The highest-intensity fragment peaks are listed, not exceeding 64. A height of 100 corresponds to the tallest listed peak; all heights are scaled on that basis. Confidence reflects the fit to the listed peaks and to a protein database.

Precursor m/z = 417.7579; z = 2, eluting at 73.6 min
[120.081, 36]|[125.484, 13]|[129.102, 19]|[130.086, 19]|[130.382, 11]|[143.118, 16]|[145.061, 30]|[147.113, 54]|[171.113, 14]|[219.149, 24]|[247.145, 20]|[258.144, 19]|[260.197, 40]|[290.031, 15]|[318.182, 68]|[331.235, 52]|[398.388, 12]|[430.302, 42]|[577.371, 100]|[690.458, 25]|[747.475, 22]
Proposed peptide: SGLFVALK
Match confidence: 99%
Modified residues: none
Calculated monoisotopic mass: 833.5011 Da
Mass error: +0.2 ppm
Matched intensity: 92%
Cleavages seen: 7 of 7
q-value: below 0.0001
Marked peaks:
m/z 147.11: y1
m/z 260.20: y2
m/z 331.24: y3
m/z 430.30: y4
m/z 577.37: y5
m/z 690.46: y6
m/z 747.48: y7
m/z 145.06: b2
m/z 258.14: b3
m/z 129.10: y1-18
m/z 130.09: y1-17
m/z 143.12: GL-28 internal
m/z 171.11: GL internal
m/z 219.15: FV-28 internal
m/z 247.15: FV internal
m/z 318.18: GLF internal
m/z 120.08: Imm-F

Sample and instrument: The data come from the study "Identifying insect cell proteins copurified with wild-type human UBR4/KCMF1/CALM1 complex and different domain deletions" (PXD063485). The material is from Trichoplusia ni. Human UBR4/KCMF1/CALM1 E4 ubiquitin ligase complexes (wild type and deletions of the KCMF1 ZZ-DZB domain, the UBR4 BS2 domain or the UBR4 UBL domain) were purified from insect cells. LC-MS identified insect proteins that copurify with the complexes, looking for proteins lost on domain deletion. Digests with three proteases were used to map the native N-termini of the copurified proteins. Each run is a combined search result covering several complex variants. Sample conditions: strain: High Five cells; material: purified recombinant human UBR4/KCMF1/CALM1 complex with copurified insect proteins; extract: HisTrap affinity and size-exclusion purification. Cleaved with trypsin. How were the spectra acquired? On Orbitrap Exploris 480, using HCD.